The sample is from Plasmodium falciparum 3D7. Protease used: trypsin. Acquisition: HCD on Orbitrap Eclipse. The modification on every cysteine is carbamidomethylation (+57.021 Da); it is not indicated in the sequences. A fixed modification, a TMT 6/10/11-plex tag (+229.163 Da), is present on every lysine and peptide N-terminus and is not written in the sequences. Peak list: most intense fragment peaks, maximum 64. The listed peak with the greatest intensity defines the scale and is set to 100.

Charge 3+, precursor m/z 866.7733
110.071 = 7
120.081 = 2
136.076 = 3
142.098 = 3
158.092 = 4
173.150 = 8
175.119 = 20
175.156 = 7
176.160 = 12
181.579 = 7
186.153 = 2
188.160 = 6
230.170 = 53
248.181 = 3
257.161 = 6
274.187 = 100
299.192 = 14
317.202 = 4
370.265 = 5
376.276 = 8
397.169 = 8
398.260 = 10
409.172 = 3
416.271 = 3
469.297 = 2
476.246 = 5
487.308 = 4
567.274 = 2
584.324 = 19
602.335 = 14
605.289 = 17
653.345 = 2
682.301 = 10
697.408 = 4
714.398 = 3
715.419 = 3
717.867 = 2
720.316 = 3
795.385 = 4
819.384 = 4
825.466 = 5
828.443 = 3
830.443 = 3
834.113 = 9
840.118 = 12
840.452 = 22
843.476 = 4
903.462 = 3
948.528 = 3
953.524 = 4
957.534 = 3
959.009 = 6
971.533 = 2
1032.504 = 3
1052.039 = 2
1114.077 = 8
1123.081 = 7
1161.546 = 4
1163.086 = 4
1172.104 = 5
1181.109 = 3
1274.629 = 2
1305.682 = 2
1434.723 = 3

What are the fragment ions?
  158.09 y1-17
  175.12 y1
  230.17 cleaved tag
  257.16 y2-17
  274.19 y2
  397.17 b1
  398.26 b2-98
  469.30 b3-98
  476.25 y4
  487.31 internal-EK
  567.27 b3
  584.32 b4-98
  605.29 y5
  653.35 y9^2
  682.30 b4
  697.41 b5-98
  715.42 internal-EEKV
  717.87 y10^2
  720.32 y6
  795.39 b5
  819.38 y7
  825.47 b6-98
  834.11 p-98^3
  948.53 b13-98^2
  953.52 b7-98
  959.01 y14^2
  1052.04 y16^2
  1114.08 b16-98^2
  1305.68 y9
  1434.72 y10

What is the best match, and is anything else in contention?
S[+79.9663]VADIQQLEEKVDESDVR
Assignment confidence: near certain, 99%
Runners-up: n/a

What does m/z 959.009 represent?
Ion: y14^2. m/z: 959.009. Corresponds to the last 14 residues (IQQLEEKVDESDVR), charge 2+.

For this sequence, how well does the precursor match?
Against the calculated m/z of 866.7737, the error is -0.4 ppm.

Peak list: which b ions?
b1, b3, b4 and b5.